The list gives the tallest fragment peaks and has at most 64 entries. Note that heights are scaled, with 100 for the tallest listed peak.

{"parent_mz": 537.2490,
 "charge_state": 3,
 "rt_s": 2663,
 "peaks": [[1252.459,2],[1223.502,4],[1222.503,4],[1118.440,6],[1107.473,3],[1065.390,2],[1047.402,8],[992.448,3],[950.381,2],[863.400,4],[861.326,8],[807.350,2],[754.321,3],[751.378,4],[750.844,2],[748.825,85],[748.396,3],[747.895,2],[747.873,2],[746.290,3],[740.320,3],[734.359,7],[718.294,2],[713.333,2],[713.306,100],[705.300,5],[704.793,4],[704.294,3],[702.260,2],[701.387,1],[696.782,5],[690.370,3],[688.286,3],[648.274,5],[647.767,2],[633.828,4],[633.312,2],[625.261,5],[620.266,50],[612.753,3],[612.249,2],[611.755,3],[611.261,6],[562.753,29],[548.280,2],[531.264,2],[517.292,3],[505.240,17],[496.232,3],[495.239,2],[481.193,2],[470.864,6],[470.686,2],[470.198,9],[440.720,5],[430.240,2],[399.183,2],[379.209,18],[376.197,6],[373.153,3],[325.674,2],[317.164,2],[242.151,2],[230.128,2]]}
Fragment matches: 325.674 y5++; 373.153 internal AWD; 376.197 y6++; 379.209 y3+; 440.720 y7++; 496.232 y8-H2O++; 505.240 y8++; 562.753 y9++; 611.261 y10-H2O++; 611.755 y10-NH3++; 620.266 y10++; 633.312 y5-NH3+; 704.793 y11-NH3++; 705.300 y11-NH3++ isotope; 713.306 y11++; 734.359 y6-NH3+; 748.825 y12++; 863.400 y7-NH3+; 992.448 y8-NH3+; 1107.473 y9-NH3+; 1222.503 y10-NH3+; 1223.502 y10-NH3+ isotope
Call: IAWDDEETRDGFR
Conf.: very strong
Molecular formula: C69H100N20O25
Precursor mass error: +5.2 ppm
Matched intensity: 74%
Backbone bonds with an ion: 9 of 12
Neutral mass: 1608.725 Da

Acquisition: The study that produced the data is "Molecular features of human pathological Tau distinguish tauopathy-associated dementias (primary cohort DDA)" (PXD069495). Derived from Homo sapiens. Proteins were subjected to digestion with trypsin. What were the spectra measured on? timsTOF Pro.